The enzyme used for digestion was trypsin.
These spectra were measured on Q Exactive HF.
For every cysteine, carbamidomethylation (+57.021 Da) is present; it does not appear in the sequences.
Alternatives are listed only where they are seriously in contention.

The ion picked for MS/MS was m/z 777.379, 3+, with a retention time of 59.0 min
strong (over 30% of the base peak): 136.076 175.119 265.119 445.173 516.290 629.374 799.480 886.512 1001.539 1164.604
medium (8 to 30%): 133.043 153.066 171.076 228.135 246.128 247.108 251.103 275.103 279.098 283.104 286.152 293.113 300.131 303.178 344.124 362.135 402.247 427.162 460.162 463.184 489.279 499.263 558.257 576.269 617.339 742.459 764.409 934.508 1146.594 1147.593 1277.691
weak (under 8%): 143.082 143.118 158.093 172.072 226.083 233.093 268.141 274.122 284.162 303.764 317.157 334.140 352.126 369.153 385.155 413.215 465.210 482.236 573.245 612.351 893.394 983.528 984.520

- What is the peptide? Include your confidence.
  EYSTIGNQCIYDSGILNVQR
Estimated confidence: 0.99
Next best: none

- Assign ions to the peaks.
  y1 at 175.119 | y2 at 303.178 | y3 at 402.247 | y4 at 516.290 | y5 at 629.374 | y6 at 742.459 | y7 at 799.480 | y8 at 886.512 | y9 at 1001.539 | y10 at 1164.604 | y11 at 1277.691 | b2 at 293.113 | b8 at 893.394 | y1-NH3 at 158.093 | y2-NH3 at 286.152 | y4-NH3 at 499.263 | y5-NH3 at 612.351 | y9-H2O at 983.528 | y9-NH3 at 984.520 | y10-H2O at 1146.594 | b2-H2O at 275.103 | b3-H2O at 362.135 | b4-H2O at 463.184 | b5-H2O at 576.269 | a2 at 265.119 | int GN at 172.072 | int LN at 228.135 | int YS-H2O at 233.093 | int CI-CO at 246.128 | int YS at 251.103 | int CI at 274.122 | int YD at 279.098 | int GNQ at 300.131 | int IGNQ at 413.215 | int GNQC at 460.162 | C(cam) immonium at 133.043 | Y immonium at 136.076 | y10-H2O iso1 at 1147.593

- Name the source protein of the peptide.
  Lipocalin/cytosolic fatty-acid binding domain-containing protein (LOC100050034, A0A9L0RS75), residues 82 to 101.

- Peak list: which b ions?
  b2 and b8.